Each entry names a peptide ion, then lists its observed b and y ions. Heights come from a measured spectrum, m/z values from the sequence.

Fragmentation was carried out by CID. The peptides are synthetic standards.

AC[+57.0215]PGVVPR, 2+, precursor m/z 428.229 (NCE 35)
232.075;44.0 "b2"
272.172;13.0 "y2"
312.695;29.0 "y6 2+"
329.128;2.0 "b3"
371.240;4.0 "y3"
392.710;2.0 "y7 2+"
485.218;5.0 "b5"
527.330;1.0 "y5"
584.286;13.0 "b6"
624.383;100.0 "y6"

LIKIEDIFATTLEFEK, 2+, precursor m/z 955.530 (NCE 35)
355.270;4.0 "b3"
423.224;7.0 "y3"
468.354;18.0 "b4"
469.745;3.0 "y8 2+"
486.792;5.0 "b8 2+"
552.266;8.0 "y4"
597.397;9.0 "b5"
599.821;12.0 "y10 2+"
665.350;9.0 "y5"
712.424;24.0 "b6"
721.856;1.0 "y12 2+"
744.421;1.0 "b13 2+"
766.398;17.0 "y6"
817.956;4.0 "b14 2+"
825.508;30.0 "b7"
842.446;100.0 "y14 2+"
867.446;27.0 "y7"
882.477;4.0 "b15 2+"
898.988;13.0 "y15 2+"
938.483;53.0 "y8"
972.576;14.0 "b8"
1043.614;17.0 "b9"
1085.551;66.0 "y9"
1144.661;9.0 "b10"
1198.635;37.0 "y10"
1245.709;4.0 "b11"
1313.662;34.0 "y11"
1358.793;7.0 "b12"
1442.705;51.0 "y12"
1487.836;9.0 "b13"
1555.789;36.0 "y13"
1634.904;4.0 "b14"
1683.884;3.0 "y14"
1763.947;5.0 "b15"

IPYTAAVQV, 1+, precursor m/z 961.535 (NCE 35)
345.213;1.0 "y3"
374.207;1.0 "b3"
475.255;5.0 "b4"
487.287;1.0 "y5"
546.292;13.0 "b5"
588.335;7.0 "y6"
617.329;41.0 "b6"
716.398;100.0 "b7"
751.398;3.0 "y7"
844.456;90.0 "b8"
848.451;7.0 "y8"